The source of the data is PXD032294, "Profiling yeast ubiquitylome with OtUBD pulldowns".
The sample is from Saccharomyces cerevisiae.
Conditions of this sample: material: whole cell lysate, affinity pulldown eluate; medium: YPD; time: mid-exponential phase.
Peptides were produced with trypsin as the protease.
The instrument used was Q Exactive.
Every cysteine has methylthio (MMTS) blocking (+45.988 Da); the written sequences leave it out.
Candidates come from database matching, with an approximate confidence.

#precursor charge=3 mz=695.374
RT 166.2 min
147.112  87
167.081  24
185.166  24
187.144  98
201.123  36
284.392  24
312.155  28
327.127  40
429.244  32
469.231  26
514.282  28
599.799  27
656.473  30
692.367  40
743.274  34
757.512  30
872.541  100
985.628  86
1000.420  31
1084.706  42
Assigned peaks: y1 +K = 147.112 | y6 = 656.473 | y7 +T = 757.512 | y8 +D = 872.541 | y9 +I = 985.628 | y10 +V = 1084.706 | b3 +PND = 327.127 | b7 = 743.274 | b9 +KE = 1000.420
Assignment: PNDAESEKEVIDTILALVK, 90%
Modifications: none
Chemical formula: C91H154N22O33
Backbone bonds with an ion: 8 of 18
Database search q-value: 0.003
Protein: Pyruvate decarboxylase isozyme 1 (PDC1, P06169)
Organism: Saccharomyces cerevisiae
Order taken from the database: P1-D3, A4-E7, K8-E9, I14-V18